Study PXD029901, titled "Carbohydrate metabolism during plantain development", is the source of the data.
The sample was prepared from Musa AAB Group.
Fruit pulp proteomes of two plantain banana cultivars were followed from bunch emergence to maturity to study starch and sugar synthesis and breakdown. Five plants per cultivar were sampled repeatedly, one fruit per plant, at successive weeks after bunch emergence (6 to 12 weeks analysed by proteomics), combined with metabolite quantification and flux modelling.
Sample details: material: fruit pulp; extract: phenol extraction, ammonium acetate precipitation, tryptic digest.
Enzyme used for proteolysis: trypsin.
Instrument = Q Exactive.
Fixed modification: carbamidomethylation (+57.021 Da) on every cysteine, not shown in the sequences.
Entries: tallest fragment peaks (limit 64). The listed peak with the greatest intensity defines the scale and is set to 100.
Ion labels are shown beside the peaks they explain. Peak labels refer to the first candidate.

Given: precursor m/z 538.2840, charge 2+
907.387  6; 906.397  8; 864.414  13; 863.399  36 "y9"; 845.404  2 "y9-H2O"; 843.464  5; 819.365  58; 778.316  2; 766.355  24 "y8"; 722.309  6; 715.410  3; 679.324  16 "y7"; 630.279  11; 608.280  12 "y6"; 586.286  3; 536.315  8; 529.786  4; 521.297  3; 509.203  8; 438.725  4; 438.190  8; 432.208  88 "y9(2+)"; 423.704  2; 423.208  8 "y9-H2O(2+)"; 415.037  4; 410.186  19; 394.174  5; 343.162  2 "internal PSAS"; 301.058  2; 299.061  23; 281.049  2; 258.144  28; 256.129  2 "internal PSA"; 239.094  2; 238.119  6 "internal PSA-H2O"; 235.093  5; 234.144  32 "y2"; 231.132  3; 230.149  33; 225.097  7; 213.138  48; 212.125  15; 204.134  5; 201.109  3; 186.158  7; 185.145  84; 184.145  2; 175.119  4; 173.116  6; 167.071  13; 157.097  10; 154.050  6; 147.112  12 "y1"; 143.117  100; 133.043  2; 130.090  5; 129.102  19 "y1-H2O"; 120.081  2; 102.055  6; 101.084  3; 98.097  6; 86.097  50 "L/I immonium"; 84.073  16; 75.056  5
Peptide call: LVPSASATDSK [secure, 99%]
Molecular formula: C45H78N12O18 | Calculated mass: 1074.5557 Da | Precursor error: -2.1 ppm | Backbone bonds with an ion: 6 of 10 | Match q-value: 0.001 | Observed mass: 1074.553 Da | Order not fixed by the main ion series: L1-V2, S6-D9